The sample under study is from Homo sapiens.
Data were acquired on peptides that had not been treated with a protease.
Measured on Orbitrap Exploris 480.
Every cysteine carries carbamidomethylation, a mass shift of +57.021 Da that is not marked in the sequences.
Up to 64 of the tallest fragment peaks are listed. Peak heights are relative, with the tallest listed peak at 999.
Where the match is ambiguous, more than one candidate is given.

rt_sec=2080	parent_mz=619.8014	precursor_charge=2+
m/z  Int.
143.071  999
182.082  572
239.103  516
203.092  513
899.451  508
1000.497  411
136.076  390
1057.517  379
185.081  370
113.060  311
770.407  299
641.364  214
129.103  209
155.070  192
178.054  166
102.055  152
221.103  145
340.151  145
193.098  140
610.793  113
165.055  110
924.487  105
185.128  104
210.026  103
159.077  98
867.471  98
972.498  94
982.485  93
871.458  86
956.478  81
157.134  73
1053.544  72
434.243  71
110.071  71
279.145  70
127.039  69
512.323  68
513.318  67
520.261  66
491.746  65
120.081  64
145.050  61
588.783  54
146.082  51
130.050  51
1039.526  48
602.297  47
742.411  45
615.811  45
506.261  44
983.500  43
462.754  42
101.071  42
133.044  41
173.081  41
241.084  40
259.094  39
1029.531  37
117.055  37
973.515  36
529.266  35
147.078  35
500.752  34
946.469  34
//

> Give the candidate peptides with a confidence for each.
1. LRELEEETGY	99%

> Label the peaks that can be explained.
E immonium (102.055) | Y immonium (136.076) | int TG (159.077) | y1+ (182.082) | y2+ (239.103) | int EE-H2O (241.084) | int EE (259.094) | y3+ (340.151) | b8-H2O++ (491.746) | b8++ (500.752) | b4+ (512.323) | b9-H2O++ (520.261) | b9++ (529.266) | parent-H2O++ (610.793) | b5+ (641.364) | a6+ (742.411) | b6+ (770.407) | a7+ (871.458) | b7+ (899.451) | a8+ (972.498) | b8-H2O+ (982.485) | b8+ (1000.497) | b9+ (1057.517)

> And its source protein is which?
ADP-sugar pyrophosphatase (NUDT5, Q9UKK9), residues 110 to 119.